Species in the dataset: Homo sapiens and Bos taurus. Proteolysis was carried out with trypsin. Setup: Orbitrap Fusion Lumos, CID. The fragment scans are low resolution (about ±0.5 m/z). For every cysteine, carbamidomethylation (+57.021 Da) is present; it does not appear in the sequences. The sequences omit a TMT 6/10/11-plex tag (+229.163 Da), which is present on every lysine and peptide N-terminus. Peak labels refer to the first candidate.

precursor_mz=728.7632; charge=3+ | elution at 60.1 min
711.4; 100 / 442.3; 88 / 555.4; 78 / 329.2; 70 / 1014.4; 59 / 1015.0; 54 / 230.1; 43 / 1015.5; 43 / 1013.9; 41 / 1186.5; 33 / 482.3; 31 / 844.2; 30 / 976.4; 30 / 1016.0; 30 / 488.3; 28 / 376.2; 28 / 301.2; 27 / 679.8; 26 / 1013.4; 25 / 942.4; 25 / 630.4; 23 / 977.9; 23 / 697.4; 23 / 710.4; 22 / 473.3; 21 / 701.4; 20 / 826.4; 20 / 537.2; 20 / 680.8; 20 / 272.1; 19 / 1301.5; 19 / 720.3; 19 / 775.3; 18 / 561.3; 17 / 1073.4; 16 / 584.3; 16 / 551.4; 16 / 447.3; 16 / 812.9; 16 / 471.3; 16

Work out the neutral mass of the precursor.
The expression (m/z − 1.00728) × 3 evaluates to 2183.268 Da.

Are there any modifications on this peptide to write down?
No.

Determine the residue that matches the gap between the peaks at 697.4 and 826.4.
Peak-to-peak difference 129.0; matches glutamate (E), residue mass 129.0.

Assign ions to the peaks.
376.2 → y1 +K
447.3 → y2 +A
473.3 → y6 2+
551.4 → y7 2+ +R
679.8 → y9 2+ +QE
942.4 → y14 2+
301.2 → b1 +A
471.3 → b3 +AV
584.3 → b4 +L
697.4 → b5 +L
826.4 → b6 +E
812.9 → b12 2+

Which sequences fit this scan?
AAVLLEQERQQEIAK - 99%

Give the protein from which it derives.
Splicing factor 3B subunit 2 (SF3B2, Q13435, Homo sapiens), residues 184 to 198; it is shared, with other genes numbering 1.